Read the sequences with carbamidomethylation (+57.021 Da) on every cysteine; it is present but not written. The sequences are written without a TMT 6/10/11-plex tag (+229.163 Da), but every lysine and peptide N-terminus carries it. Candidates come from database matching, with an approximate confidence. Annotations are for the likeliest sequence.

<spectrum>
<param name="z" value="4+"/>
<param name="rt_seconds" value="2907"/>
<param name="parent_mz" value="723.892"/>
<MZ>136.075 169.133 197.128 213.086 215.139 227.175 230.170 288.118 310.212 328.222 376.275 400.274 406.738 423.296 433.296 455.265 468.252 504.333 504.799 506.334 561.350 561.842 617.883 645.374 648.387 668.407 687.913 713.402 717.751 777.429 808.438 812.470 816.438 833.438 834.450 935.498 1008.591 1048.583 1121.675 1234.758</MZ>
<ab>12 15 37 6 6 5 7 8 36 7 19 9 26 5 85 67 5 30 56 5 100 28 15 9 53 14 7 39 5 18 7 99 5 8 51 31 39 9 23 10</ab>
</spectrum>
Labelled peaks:
y7 833.438
b4 645.374
b5 808.438
immonium Y 136.075
whole tag 230.170
Best candidate: LSSQYPDISGIVLTGGIEPNPNVHR
Match confidence: 60%
Other candidates: none of these, probability 40%

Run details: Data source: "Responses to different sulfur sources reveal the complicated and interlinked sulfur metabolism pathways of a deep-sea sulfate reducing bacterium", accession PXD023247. The specimen is from Oceanidesulfovibrio marinus. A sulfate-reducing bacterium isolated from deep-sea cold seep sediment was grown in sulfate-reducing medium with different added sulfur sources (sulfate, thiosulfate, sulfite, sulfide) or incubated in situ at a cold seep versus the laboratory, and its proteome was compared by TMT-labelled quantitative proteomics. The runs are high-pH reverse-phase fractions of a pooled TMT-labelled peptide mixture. Experimental condition: run type: fraction series; strain: CS1; material: cells. Peptides were produced with trypsin as the protease. Instrument: Q Exactive Plus, HCD.